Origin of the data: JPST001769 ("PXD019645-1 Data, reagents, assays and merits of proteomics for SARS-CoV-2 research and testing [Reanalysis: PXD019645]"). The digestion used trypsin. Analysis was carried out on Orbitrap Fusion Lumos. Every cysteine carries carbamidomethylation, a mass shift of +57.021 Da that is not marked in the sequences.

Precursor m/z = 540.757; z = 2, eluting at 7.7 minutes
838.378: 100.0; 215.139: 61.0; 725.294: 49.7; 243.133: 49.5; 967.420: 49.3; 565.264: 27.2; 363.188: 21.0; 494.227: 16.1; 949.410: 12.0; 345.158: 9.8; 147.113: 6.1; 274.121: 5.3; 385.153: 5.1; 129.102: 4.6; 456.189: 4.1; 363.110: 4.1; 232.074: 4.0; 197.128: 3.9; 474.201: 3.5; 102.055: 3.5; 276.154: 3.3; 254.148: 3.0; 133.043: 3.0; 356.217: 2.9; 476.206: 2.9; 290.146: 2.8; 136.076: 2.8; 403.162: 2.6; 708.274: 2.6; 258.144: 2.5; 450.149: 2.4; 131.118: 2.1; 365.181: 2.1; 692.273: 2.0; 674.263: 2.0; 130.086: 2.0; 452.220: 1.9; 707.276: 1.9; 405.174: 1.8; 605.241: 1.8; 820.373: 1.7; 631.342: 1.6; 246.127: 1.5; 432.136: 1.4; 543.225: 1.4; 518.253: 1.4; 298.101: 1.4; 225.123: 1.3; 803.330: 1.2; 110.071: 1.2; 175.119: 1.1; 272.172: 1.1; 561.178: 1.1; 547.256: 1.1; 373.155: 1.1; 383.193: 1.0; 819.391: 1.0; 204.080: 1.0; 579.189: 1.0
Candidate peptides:
1. IELCAMSEK 0.99
Monoisotopic mass: 1079.4991 Da
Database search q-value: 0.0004
Residues whose order the peaks leave open: none
Matched peaks:
147.113	y1 +K
276.154	y2 +E
363.188	y3 +S
494.227	y4 +M
565.264	y5 +A
725.294	y6 +C
838.378	y7 +L
967.420	y8 +E
243.133	b2 +IE
356.217	b3 +L
129.102	y1-H2O
130.086	y1-NH3
258.144	y2-H2O
547.256	y5-H2O
708.274	y6-NH3
820.373	y7-H2O
949.410	y8-H2O
225.123	b2-H2O
215.139	a2
204.080	internal CA-CO
232.074	internal CA
246.127	internal LC-CO
274.121	internal LC
345.158	internal LCA
385.153	internal ELC-H2O
403.162	internal ELC
450.149	internal CAMS
474.201	internal ELCA
102.055	immonium E
133.043	immonium C(cam)